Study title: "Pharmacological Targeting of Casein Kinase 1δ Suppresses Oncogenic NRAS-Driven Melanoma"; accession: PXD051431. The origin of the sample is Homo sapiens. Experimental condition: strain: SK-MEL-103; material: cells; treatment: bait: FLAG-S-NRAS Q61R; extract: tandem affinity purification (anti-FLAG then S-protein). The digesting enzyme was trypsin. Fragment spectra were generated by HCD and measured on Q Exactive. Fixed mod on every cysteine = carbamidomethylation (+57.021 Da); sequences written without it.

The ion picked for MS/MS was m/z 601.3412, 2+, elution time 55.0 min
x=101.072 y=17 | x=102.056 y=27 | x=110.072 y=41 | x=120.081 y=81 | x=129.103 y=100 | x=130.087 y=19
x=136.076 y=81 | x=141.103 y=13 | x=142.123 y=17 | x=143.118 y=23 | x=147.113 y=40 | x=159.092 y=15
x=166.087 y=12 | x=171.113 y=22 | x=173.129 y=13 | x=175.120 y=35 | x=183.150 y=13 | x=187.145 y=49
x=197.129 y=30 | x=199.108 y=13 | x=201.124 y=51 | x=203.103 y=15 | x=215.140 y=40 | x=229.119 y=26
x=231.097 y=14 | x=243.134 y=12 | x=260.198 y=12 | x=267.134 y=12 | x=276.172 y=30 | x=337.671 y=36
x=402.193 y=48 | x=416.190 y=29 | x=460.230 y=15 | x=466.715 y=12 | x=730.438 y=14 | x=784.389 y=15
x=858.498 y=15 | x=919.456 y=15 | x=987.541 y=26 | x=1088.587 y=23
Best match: ITEQDLELIK (prob. 0.99)
PTMs: none; Elemental formula: C53H92N12O19; Monoisotopic mass: 1200.6602 Da; Matched intensity: 37%; Cleavages seen: 6 of 9; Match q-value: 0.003; Species: Homo sapiens; Precursor neutral mass: 1200.668 Da; Stretches of unproven order: D5-L8
What each peak is: Imm-Q 101.072; Imm-E 102.056; y1-H2O 129.103; y1-NH3 130.087; y1 147.113; a2 187.145; b2-H2O 197.129; b2 215.140; y2 260.198; y6 730.438; y7 858.498; y8 987.541; y9 1088.587